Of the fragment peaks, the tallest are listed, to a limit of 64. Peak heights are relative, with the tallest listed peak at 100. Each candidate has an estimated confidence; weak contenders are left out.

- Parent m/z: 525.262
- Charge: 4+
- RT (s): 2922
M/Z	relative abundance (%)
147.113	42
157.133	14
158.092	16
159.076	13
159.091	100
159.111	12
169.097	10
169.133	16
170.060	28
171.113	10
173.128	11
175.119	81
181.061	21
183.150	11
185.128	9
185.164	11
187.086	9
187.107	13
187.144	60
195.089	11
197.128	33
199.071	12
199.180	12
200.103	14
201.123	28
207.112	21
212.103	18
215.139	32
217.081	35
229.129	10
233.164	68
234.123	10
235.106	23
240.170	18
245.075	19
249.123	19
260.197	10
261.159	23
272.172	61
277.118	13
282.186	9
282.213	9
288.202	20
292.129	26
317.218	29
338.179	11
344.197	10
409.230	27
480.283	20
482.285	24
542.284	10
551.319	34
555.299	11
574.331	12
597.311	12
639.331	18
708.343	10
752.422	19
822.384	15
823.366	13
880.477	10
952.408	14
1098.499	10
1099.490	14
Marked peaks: y1+ at 147.113, a2+ at 217.081, y5+ at 551.319, y3+ at 317.218, y4+ at 480.283, b2+ at 245.075, y3++ at 159.111, y2+ at 260.197
Putative peptide: DENFGHLK(+57.02)SSDFLAYGIK
Confidence in the match: doubtful, 20%
Also possible: DENFGH(+57.02)LKSSDFLAYGIK (doubtful, 15%); another sequence or form (leaning, 65%)

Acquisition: Proteolysis was carried out with trypsin. For these spectra the fragmentation method was HCD.